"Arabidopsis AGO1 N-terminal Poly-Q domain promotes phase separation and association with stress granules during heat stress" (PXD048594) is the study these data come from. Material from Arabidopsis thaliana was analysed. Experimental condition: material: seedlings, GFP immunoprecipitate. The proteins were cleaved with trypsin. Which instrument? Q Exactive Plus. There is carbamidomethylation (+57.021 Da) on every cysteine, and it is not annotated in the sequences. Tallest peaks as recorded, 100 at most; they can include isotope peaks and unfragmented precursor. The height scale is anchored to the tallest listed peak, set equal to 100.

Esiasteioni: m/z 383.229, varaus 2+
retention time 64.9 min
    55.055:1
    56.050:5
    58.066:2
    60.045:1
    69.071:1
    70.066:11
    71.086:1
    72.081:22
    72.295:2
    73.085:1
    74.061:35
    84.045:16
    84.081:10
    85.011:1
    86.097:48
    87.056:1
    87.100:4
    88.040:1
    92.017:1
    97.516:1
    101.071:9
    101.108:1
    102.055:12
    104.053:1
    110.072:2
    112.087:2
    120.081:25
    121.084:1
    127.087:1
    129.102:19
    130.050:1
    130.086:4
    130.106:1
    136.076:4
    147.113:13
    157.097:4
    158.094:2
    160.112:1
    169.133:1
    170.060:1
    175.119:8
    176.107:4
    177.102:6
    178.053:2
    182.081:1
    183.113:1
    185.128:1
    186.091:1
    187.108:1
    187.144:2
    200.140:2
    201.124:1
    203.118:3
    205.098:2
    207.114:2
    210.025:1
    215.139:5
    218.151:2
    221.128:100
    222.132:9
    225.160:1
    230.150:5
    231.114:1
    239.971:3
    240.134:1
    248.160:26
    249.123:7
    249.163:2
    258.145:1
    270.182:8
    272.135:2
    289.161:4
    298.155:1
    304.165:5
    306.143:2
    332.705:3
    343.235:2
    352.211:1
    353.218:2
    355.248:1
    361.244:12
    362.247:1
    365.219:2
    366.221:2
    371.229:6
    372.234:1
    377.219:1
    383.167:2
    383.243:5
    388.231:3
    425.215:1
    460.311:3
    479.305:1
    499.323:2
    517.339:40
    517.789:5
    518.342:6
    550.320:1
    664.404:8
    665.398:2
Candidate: TFGVLTK, probability 99%
Mods: none | Elemental formula: C36H60N8O10 | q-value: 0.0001 | Observed mass: 764.443 Da | Residues the ladder does not order: none
Peak labels: 72.081 = V immonium; 73.085 = V immonium iso1; 74.061 = a1; 84.081 = K-NH3 immonium; 86.097 = L/I immonium; 87.100 = L/I immonium iso1; 101.108 = K immonium; 120.081 = F immonium; 121.084 = F immonium iso1; 129.102 = y1-H2O; 130.086 = y1-NH3; 130.106 = y1-H2O iso1; 147.113 = y1; 157.097 = int GV; 177.102 = int FG-CO; 187.144 = int LT-CO; 205.098 = int FG; 215.139 = int LT; 221.128 = a2; 222.132 = a2 iso1; 230.150 = y2-H2O; 231.114 = b2-H2O; 248.160 = y2; 249.123 = b2; 249.163 = y2 iso1; 270.182 = int GVL; 304.165 = int FGV; 306.143 = b3; 332.705 = y6^2+; 343.235 = y3-H2O; 361.244 = y3; 362.247 = y3 iso1; 371.229 = int GVLT; 372.234 = int GVLT iso1; 460.311 = y4; 499.323 = y5-H2O; 517.339 = y5; 518.342 = y5 iso1; 664.404 = y6